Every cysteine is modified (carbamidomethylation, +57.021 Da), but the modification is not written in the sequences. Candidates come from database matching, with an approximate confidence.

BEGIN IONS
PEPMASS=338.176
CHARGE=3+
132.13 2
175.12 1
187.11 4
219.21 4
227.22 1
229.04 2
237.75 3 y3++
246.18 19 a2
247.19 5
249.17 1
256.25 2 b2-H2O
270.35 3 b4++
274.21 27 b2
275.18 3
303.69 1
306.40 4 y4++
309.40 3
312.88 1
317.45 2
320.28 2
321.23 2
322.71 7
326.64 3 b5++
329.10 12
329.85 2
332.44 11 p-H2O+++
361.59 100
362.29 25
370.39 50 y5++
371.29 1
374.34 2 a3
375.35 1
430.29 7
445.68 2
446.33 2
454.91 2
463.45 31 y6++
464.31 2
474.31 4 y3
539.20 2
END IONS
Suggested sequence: SWQHLWR (confidence 0.99)
Modifications: none; Elemental formula: C48H65N15O10; Bonds covered: 5 of 6; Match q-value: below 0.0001; Residues the ladder does not order: W6-R7

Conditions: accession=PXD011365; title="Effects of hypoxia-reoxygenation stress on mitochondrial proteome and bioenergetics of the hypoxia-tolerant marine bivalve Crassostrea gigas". Species sampled: Magallana gigas. Recorded for this sample: material: gill mitochondria; extract: phosphoprotein-enriched mitochondrial proteins. Protein cleavage by trypsin. MS2 resolution: low (0.5 m/z tolerance).